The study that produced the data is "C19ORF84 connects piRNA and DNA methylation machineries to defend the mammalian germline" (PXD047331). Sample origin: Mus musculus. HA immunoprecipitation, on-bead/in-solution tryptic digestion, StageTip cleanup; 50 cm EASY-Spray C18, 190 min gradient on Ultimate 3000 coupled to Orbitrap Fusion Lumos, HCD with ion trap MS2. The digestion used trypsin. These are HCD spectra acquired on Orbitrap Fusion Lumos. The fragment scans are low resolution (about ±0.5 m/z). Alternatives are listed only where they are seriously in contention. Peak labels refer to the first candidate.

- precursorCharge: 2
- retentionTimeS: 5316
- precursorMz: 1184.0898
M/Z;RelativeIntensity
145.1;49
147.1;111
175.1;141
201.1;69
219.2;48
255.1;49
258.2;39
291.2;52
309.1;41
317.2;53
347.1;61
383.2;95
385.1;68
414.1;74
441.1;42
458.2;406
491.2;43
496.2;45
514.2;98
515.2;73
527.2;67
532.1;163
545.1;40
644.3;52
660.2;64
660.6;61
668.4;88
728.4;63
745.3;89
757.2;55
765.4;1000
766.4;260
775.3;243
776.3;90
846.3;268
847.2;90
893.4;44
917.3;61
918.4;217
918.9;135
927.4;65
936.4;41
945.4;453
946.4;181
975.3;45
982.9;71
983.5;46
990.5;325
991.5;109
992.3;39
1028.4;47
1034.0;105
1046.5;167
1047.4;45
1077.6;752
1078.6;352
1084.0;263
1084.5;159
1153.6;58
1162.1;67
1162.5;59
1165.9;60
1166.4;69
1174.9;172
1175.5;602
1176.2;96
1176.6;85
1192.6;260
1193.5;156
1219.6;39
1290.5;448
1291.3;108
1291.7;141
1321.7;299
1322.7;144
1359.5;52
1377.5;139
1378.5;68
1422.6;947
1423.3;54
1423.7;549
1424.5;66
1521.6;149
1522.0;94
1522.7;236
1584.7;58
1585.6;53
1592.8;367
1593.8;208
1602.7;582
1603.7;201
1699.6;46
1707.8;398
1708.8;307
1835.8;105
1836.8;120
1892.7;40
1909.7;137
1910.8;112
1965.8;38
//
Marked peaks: 175.1 = y1; 201.1 = b2; 385.1 = b4-H2O; 441.1 = y4-NH3; 458.2 = y4; 514.2 = b5-H2O; 532.1 = b5; 660.2 = b6; 668.4 = y6; 757.2 = b7-H2O; 765.4 = y7; 766.4 = y7 M+1; 775.3 = b7; 776.3 = b7 M+1; 846.3 = b8; 847.2 = b8 M+1; 893.4 = y8; 917.3 = a9; 918.4 = y17^2; 927.4 = b9-H2O; 945.4 = b9; 946.4 = b9 M+1; 982.9 = y18^2; 990.5 = y9; 991.5 = y9 M+1; 1028.4 = b10-H2O; 1034.0 = y19^2; 1046.5 = b10; 1047.4 = b10 M+1; 1077.6 = y10; 1078.6 = y10 M+1; 1084.0 = y20^2; 1174.9 = precursor-H2O^2; 1192.6 = y11; 1193.5 = y11 M+1; 1290.5 = b12; 1321.7 = y12; 1322.7 = y12 M+1; 1359.5 = b13-H2O; 1377.5 = b13; 1378.5 = b13 M+1; 1422.6 = y13; 1521.6 = y14; 1584.7 = b15-H2O; 1592.8 = y15; 1593.8 = y15 M+1; 1602.7 = b15; 1603.7 = b15 M+1; 1699.6 = b16; 1707.8 = y16; 1708.8 = y16 M+1; 1835.8 = y17; 1836.8 = y17 M+1; 1892.7 = b18-NH3; 1909.7 = b18; 1910.8 = b18 M+1
Hits:
* AETTEKDAVTEDSPQPPLPSVR - 0.99
Formula: C100H163N27O39 | Calculated mass: 2366.1601 Da | Explained intensity: 74% | Bonds covered: 17 of 21 | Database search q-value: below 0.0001 | Observed mass: 2366.165 Da